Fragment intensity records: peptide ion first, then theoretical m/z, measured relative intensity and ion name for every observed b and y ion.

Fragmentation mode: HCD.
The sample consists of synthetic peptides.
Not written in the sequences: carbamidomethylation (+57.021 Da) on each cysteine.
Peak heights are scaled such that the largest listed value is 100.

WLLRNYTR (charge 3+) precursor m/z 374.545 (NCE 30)
> 175.119,11 <y(1)>
> 276.167,4 <y(2)>
> 355.191,4 <y(5)(2+)>
> 411.733,32 <y(6)(2+)>
> 439.230,3 <y(3)>
> 468.275,100 <y(7)(2+)>
> 553.273,8 <y(4)>

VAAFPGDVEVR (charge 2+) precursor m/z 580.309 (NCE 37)
> 171.113,61 <b(2)>
> 175.119,11 <y(1)>
> 242.150,49 <b(3)>
> 274.187,22 <y(2)>
> 386.203,29 <y(7)(2+)>
> 403.230,3 <y(3)>
> 459.738,2 <y(8)(2+)>
> 502.298,29 <y(4)>
> 617.325,6 <y(5)>
> 674.347,20 <y(6)>
> 771.400,100 <y(7)>
> 918.468,8 <y(8)>
> 989.505,13 <y(9)>
> 1060.542,4 <y(10)>

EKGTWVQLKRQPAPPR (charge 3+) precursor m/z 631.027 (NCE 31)
> 175.119,3 <y(1)>
> 258.145,2 <b(2)>
> 315.166,6 <b(3)>
> 369.224,3 <y(3)>
> 411.241,6 <y(7)(2+)>
> 416.214,1 <b(4)>
> 475.288,6 <y(8)(2+)>
> 531.830,8 <y(9)(2+)>
> 537.314,9 <y(5)>
> 595.859,28 <y(10)(2+)>
> 613.854,1 <b(10)(2+)>
> 645.394,36 <y(11)(2+)>
> 665.373,5 <y(6)>
> 738.433,36 <y(12)(2+)>
> 788.957,15 <y(13)(2+)>
> 817.468,100 <y(14)(2+)>

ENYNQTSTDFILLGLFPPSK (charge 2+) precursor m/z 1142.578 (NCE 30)
> 234.145,2 <y(2)>
> 244.093,13 <b(2)>
> 331.198,11 <y(3)>
> 407.156,4 <b(3)>
> 428.250,100 <y(4)>
> 521.199,2 <b(4)>
> 575.319,18 <y(5)>
> 649.258,5 <b(5)>
> 688.403,2 <y(6)>
> 745.424,23 <y(7)>
> 750.305,1 <b(6)>
> 858.508,8 <y(8)>
> 971.592,12 <y(9)>
> 1084.677,5 <y(10)>
> 1231.745,5 <y(11)>
> 1346.772,2 <y(12)>
> 1447.820,5 <y(13)>
> 1635.899,6 <y(15)>

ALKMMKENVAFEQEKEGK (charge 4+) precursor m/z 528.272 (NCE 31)
> 147.113,17 <y(1)>
> 185.128,40 <b(2)>
> 204.134,67 <y(2)>
> 231.140,5 <y(4)(2+)>
> 313.223,7 <b(3)>
> 333.177,21 <y(3)>
> 359.690,10 <y(6)(2+)>
> 416.725,12 <b(7)(2+)>
> 424.211,12 <y(7)(2+)>
> 444.264,21 <b(4)>
> 461.272,33 <y(4)>
> 473.746,17 <b(8)(2+)>
> 497.746,57 <y(8)(2+)>
> 512.595,12 <y(13)(3+)>
> 523.280,14 <b(9)(2+)>
> 533.264,100 <y(9)(2+)>
> 556.275,24 <y(14)(3+)>
> 558.799,17 <b(10)(2+)>
> 575.304,24 <b(5)>
> 582.798,29 <y(10)(2+)>
> 590.314,45 <y(5)>
> 599.955,76 <y(15)(3+)>
> 632.333,14 <b(11)(2+)>
> 636.318,5 <b(16)(3+)>
> 639.820,19 <y(11)(2+)>
> 642.654,95 <y(16)(3+)>
> 655.325,5 <b(17)(3+)>
> 680.348,5 <y(17)(3+)>
> 696.854,7 <b(12)(2+)>
> 703.399,5 <b(6)>
> 704.341,19 <y(12)(2+)>
> 718.373,36 <y(6)>
> 760.884,5 <b(13)(2+)>
> 768.389,21 <y(13)(2+)>
> 825.405,5 <b(14)(2+)>
> 832.442,5 <b(7)>
> 833.909,19 <y(14)(2+)>
> 847.416,33 <y(7)>
> 899.429,17 <y(15)(2+)>
> 946.485,2 <b(8)>
> 994.484,33 <y(8)>
> 1045.553,2 <b(9)>
> 1065.521,19 <y(9)>
> 1116.590,2 <b(10)>

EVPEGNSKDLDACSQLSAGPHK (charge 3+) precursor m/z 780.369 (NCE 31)
> 147.113,16 <y(1)>
> 229.118,15 <b(2)>
> 284.172,6 <y(2)>
> 438.246,18 <y(4)>
> 478.720,7 <b(9)(2+)>
> 509.283,12 <y(5)>
> 542.764,7 <y(10)(2+)>
> 596.315,44 <y(6)>
> 692.338,10 <y(13)(2+)>
> 709.399,35 <y(7)>
> 837.458,12 <y(8)>
> 841.405,6 <b(8)>
> 857.415,8 <y(16)(2+)>
> 924.490,28 <y(9)>
> 942.947,25 <y(18)(2+)>
> 956.432,10 <b(9)>
> 1007.468,20 <y(19)(2+)>
> 1055.995,100 <y(20)(2+)>
> 1084.520,15 <y(10)>
> 1155.557,17 <y(11)>
> 1270.584,7 <y(12)>

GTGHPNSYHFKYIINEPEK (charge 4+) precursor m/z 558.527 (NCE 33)
> 147.113,25 <y(1)>
> 159.076,10 <b(2)>
> 187.108,4 <y(3)(2+)>
> 216.098,3 <b(3)>
> 276.155,9 <y(2)>
> 353.157,31 <b(4)>
> 365.193,3 <y(6)(2+)>
> 373.208,100 <y(3)>
> 450.210,2 <b(5)>
> 463.883,3 <b(12)(3+)>
> 476.207,10 <b(9)(2+)>
> 501.577,2 <b(13)(3+)>
> 502.251,14 <y(4)>
> 564.253,2 <b(6)>
> 567.314,4 <y(9)(2+)>
> 613.789,21 <b(11)(2+)>
> 616.294,79 <y(5)>
> 620.301,5 <b(16)(3+)>
> 626.984,21 <y(15)(3+)>
> 640.848,5 <y(10)(2+)>
> 651.284,6 <b(7)>
> 672.671,7 <y(16)(3+)>
> 691.678,9 <y(17)(3+)>
> 695.320,33 <b(12)(2+)>
> 709.377,13 <y(11)(2+)>
> 725.360,3 <y(18)(3+)>
> 729.378,43 <y(6)>
> 751.862,31 <b(13)(2+)>
> 808.404,10 <b(14)(2+)>
> 814.348,9 <b(8)>
> 834.425,6 <y(13)(2+)>
> 842.462,11 <y(7)>
> 891.446,11 <y(14)(2+)>
> 939.973,30 <y(15)(2+)>
> 951.407,5 <b(9)>
> 1005.525,16 <y(8)>
> 1098.475,5 <b(10)>
> 1133.620,6 <y(9)>

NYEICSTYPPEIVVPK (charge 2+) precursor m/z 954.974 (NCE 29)
> 147.113,3 <y(1)>
> 244.166,41 <y(2)>
> 278.114,54 <b(2)>
> 343.234,10 <y(3)>
> 407.156,60 <b(3)>
> 442.302,2 <y(4)>
> 520.240,15 <b(4)>
> 555.386,3 <y(5)>
> 680.271,3 <b(5)>
> 781.482,3 <y(7)>
> 878.535,100 <y(8)>
> 1041.598,23 <y(9)>
> 1142.646,13 <y(10)>
> 1229.678,25 <y(11)>
> 1389.708,34 <y(12)>
> 1502.792,13 <y(13)>
> 1631.835,3 <y(14)>

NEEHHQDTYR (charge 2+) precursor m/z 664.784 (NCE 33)
> 175.119,27 <y(1)>
> 244.093,23 <b(2)>
> 338.182,6 <y(2)>
> 373.135,13 <b(3)>
> 410.191,23 <y(6)(2+)>
> 439.230,46 <y(3)>
> 478.720,51 <y(7)(2+)>
> 510.194,23 <b(4)>
> 543.242,18 <y(8)(2+)>
> 554.257,20 <y(4)>
> 607.763,8 <y(9)(2+)>
> 647.253,23 <b(5)>
> 682.315,57 <y(5)>
> 775.312,6 <b(6)>
> 819.374,100 <y(6)>
> 890.339,12 <b(7)>
> 956.433,29 <y(7)>
> 1085.476,12 <y(8)>
> 1154.450,2 <b(9)>

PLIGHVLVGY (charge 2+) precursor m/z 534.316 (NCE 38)
> 182.081,54 <y(1)>
> 211.144,20 <b(2)>
> 239.103,40 <y(2)>
> 259.658,31 <b(5)(2+)>
> 309.192,61 <b(6)(2+)>
> 324.228,3 <b(3)>
> 338.171,4 <y(3)>
> 365.734,15 <b(7)(2+)>
> 381.250,3 <b(4)>
> 518.309,100 <b(5)>
> 617.377,66 <b(6)>
> 730.461,26 <b(7)>
> 744.404,1 <y(7)>
> 829.529,3 <b(8)>
> 857.488,3 <y(8)>
> 886.551,2 <b(9)>

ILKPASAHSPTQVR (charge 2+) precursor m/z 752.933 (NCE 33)
> 175.119,5 <y(1)>
> 227.175,6 <b(2)>
> 412.722,3 <y(7)(2+)>
> 448.241,1 <y(8)(2+)>
> 491.757,4 <y(9)(2+)>
> 527.275,2 <y(10)(2+)>
> 575.802,76 <y(11)(2+)>
> 600.346,12 <y(5)>
> 610.392,2 <b(6)>
> 639.849,38 <y(12)(2+)>
> 687.378,16 <y(6)>
> 696.391,4 <y(13)(2+)>
> 818.488,2 <b(8)>
> 824.437,14 <y(7)>
> 895.474,9 <y(8)>
> 982.506,8 <y(9)>
> 1053.544,7 <y(10)>
> 1150.596,100 <y(11)>
> 1278.691,5 <y(12)>